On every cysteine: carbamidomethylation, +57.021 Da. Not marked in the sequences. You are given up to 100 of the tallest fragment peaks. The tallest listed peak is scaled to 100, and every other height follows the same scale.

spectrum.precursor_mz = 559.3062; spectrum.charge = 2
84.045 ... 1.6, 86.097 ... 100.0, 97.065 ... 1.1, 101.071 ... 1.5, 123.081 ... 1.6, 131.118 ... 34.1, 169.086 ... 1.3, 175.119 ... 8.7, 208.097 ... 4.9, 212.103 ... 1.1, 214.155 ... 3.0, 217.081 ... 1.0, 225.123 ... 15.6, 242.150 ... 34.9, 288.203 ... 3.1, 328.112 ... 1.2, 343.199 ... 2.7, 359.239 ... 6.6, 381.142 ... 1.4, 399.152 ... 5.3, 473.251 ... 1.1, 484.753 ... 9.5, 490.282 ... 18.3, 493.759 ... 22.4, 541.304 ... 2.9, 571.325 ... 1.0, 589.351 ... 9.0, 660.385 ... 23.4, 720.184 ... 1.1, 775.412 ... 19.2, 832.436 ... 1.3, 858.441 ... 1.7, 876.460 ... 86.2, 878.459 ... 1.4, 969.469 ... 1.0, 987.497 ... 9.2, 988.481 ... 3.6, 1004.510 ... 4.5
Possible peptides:
  IQTDAVMALR | 50%
  LQTDAVMALR | 50%
The sequence fits with Ile and with Leu.
Matched peaks, assuming the first: 84.045 -> immonium Q-NH3, 86.097 -> immonium L/I, 101.071 -> immonium Q, 175.119 -> y1+, 214.155 -> a2+, 217.081 -> internal TD, 225.123 -> b2-NH3+, 242.150 -> b2+, 288.203 -> y2+, 343.199 -> b3+, 359.239 -> y3+, 473.251 -> y4-NH3+, 490.282 -> y4+, 493.759 -> y9-H2O++, 589.351 -> y5+, 660.385 -> y6+, 775.412 -> y7+, 858.441 -> y8-H2O+, 876.460 -> y8+, 987.497 -> y9-NH3+, 1004.510 -> y9+

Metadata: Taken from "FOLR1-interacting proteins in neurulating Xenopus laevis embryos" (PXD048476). Sample organism: Xenopus laevis. For digestion, trypsin was used. Instrument: Q Exactive.